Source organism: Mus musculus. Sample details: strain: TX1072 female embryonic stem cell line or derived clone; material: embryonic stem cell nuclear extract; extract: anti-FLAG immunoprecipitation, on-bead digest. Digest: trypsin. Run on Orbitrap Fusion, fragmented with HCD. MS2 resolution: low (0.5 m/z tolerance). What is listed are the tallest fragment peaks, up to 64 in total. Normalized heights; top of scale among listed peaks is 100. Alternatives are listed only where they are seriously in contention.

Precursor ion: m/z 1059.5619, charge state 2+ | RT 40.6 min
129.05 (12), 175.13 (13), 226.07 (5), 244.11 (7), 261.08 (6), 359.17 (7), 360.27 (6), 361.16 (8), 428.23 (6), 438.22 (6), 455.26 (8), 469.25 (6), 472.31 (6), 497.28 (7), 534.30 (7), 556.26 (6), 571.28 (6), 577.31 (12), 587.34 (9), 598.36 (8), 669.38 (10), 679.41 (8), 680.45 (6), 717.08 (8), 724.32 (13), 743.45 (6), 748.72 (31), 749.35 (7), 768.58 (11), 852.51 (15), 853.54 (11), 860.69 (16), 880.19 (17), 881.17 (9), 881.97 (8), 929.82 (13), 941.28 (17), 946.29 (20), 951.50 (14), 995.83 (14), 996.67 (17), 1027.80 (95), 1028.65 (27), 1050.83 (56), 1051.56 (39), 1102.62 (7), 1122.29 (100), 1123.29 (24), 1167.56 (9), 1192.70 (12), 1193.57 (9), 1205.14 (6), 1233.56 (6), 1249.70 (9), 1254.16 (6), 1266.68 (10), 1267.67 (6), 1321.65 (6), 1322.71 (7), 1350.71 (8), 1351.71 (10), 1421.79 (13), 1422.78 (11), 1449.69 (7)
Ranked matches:
1. KVEAQLQELQVKFSEGER: high
Modified residues: none | Elemental formula: C92H152N26O31 | Precursor mass error: -1.1 ppm | Backbone bonds with an ion: 13 of 17 | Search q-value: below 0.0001
Annotation: [(175.13, "y1"), (361.16, "y3"), (428.23, "b4"), (472.31, "y4-H2O"), (556.26, "b5"), (577.31, "y5"), (669.38, "b6"), (724.32, "y6"), (852.51, "y7"), (853.54, "y7 isotope"), (946.29, "y16^2"), (951.50, "y8"), (995.83, "y17^2"), (1050.83, "prec-H2O^2"), (1167.56, "b10"), (1192.70, "y10"), (1193.57, "y10 isotope"), (1249.70, "b11-NH3"), (1266.68, "b11"), (1267.67, "b11 isotope"), (1321.65, "y11"), (1449.69, "y12")]